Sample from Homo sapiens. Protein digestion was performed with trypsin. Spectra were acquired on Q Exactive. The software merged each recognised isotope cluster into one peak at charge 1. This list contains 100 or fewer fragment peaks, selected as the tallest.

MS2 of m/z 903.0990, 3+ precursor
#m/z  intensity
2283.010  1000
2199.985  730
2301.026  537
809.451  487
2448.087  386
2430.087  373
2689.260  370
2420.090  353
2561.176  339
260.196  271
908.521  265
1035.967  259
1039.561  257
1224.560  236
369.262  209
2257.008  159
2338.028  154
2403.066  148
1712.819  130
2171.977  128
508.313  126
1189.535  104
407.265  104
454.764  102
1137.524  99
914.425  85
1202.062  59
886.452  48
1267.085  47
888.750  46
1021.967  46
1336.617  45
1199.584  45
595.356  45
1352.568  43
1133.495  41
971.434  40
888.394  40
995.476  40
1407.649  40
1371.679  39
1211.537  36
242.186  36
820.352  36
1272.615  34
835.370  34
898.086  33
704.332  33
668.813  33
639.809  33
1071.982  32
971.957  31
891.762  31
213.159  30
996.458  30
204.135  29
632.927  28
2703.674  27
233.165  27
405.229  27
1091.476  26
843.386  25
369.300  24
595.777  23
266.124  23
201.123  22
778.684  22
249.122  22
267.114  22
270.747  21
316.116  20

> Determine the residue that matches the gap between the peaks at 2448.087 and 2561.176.
The gap comes to 113.089. The residue that fits is leucine or isoleucine (L/I), residue mass 113.084.

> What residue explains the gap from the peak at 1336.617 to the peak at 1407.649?
Here the gap is 71.032, a match for alanine (A) with its residue mass of 71.037.

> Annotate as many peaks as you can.
260.20 = y2 +LK, 407.27 = y3 +F, 204.14 = y3++, 508.31 = y4 +T, 995.48 = y8, 1189.54 = y9 +H[Carbamidomethyl], 1336.62 = y10 +F, 668.81 = y10++, 1407.65 = y11 +A, 704.33 = y11++, 213.16 = b2 +LV, 369.26 = b3 +R, 595.36 = b5 +PE, 809.45 = b7 +VD, 405.23 = b7++, 908.52 = b8 +V, 454.76 = b8++, 1039.56 = b9 +M, 1199.58 = b10 +C[Carbamidomethyl], 1371.68 = b12 +TA, 1712.82 = b14 +FH[Carbamidomethyl], 914.43 = b15++ +D, 971.43 = b16++ +N, 1035.97 = b17++ +E, 2199.99 = b18 +E, 2301.03 = b19 +T, 2448.09 = b20 +F, 1224.56 = b20++, 2561.18 = b21 +L, 242.19 = y2-H2O, 1091.48 = b18-H2O++, 2283.01 = b19-H2O, 2430.09 = b20-H2O, 2171.98 = a18, 2420.09 = a20, 249.12 = int. TF

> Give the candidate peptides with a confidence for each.
LVRPEVDVMC[Carbamidomethyl]TAFH[Carbamidomethyl]DNEETFLK (confidence 85%); or anything else (confidence 15%)

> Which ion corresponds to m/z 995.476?
Assignment for m/z 995.476: y8, i.e. the last 8 residues (DNEETFLK), charge 1+.

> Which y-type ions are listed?
y2, y3, y4, y8, y9, y10 and y11.

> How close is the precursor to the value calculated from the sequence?
Taking 903.1000 as the calculated m/z, the error equals -1.1 ppm.